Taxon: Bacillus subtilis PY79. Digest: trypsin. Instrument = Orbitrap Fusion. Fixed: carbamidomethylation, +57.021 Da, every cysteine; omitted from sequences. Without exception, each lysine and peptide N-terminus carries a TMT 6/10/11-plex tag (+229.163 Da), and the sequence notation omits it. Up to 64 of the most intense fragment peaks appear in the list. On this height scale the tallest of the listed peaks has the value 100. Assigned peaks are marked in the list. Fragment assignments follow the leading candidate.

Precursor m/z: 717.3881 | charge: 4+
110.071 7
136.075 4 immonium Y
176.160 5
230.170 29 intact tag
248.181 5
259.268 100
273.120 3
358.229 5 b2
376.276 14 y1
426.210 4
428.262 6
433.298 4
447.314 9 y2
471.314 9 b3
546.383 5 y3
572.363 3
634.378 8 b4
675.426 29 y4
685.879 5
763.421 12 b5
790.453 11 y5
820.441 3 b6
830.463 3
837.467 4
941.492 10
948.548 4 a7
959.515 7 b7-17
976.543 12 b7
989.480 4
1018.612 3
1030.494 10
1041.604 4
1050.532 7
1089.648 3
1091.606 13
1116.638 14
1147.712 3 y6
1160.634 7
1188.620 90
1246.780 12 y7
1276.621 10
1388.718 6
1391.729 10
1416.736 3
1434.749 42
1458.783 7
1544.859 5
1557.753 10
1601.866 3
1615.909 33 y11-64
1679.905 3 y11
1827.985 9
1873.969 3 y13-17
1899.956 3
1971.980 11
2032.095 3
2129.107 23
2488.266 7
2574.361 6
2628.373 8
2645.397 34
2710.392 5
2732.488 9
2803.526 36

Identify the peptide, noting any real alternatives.
GAIYEGRPNGM(ox)NDVKN(deam)EVAK (prob. 98%)

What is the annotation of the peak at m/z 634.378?
mz=634.378; ion=b4; description=the first 4 residues (GAIY), charge 1+